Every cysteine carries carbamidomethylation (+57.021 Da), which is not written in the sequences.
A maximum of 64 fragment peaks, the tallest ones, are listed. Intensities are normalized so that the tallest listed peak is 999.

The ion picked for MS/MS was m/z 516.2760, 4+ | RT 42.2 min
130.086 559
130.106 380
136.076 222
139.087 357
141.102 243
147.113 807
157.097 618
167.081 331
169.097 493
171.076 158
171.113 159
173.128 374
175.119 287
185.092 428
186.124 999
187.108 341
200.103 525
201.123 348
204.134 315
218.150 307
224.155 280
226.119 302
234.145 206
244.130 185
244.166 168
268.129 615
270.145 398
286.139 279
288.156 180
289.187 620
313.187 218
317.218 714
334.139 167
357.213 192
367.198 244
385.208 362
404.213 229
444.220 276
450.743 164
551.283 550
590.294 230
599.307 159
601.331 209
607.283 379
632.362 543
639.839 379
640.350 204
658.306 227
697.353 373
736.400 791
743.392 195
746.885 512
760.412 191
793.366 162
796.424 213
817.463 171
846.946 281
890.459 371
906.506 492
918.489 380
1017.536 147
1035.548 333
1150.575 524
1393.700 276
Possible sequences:
1. GKPSTVVDKDEGLGKFDAAK (firm)
Formula: C90H148N24O31 | Monoisotopic mass: 2061.0742 Da | Intensity explained: 61% | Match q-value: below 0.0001 | Species: Cajanus cajan | Stretches of unproven order: G1-K2, G12-L13, G14-K15
Peak assignments: {"y1": 147.113, "y2": 218.150, "y3": 289.187, "y4": 404.213, "y5": 551.283, "y7": 736.400, "y9": 906.506, "y10": 1035.548, "y11": 1150.575, "y12^2": 639.839, "y13": 1393.700, "y13^2": 697.353, "y14^2": 746.885, "y15^2": 796.424, "y16^2": 846.946, "y17^2": 890.459, "b2": 186.124, "y1-17": 130.086, "y2-17": 201.123, "y10-18": 1017.536, "b2-17": 169.097, "internal PS-28": 157.097, "internal PS-18": 167.081, "internal GL": 171.113, "internal PS": 185.092, "internal DK": 244.130, "internal PST-18": 268.129, "internal STV-18": 270.145, "internal PST": 286.139, "internal STV": 288.156, "internal KPS": 313.187, "internal FDA": 334.139, "internal PSTV": 385.208, "internal PSTVVD": 599.307}

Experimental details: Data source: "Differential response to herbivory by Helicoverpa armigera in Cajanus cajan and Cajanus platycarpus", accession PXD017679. Source organism: Cajanus cajan. Sample conditions: material: leaf. Proteolytic enzyme: trypsin. Recorded on Q Exactive HF.